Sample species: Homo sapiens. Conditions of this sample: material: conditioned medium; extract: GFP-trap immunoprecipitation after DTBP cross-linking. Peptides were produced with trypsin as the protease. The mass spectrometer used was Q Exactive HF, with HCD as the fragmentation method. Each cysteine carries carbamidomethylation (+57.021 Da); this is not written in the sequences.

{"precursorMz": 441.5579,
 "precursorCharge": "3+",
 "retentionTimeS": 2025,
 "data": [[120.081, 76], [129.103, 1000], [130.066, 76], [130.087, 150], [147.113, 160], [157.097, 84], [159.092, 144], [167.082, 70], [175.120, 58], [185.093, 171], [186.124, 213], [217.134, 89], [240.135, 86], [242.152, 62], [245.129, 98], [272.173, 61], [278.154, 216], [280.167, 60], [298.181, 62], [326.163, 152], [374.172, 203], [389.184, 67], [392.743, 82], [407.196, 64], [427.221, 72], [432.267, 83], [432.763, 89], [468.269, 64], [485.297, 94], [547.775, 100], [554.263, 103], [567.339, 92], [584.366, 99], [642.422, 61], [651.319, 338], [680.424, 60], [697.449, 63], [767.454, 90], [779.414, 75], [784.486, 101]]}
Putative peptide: (+43.01)-GKWEKPFEMK
Match probability: 65%
Next best: GK(+43.01)WEKPFEMK, 15%
The peaks do not settle the modification site.
Fragment ions under the best match:
- 129.103: y_1-H2O
- 651.319: y_5
- 278.154: y_2
- 374.172: int(PFE)
- 147.113: y_1
- 326.163: y_5 2+
- 130.087: y_1-NH3
- 159.092: W immonium
- 554.263: y_4
- 547.775: y_8 2+
- 120.081: F immonium
- 779.414: y_6
- 389.184: y_3-H2O
- 407.196: y_3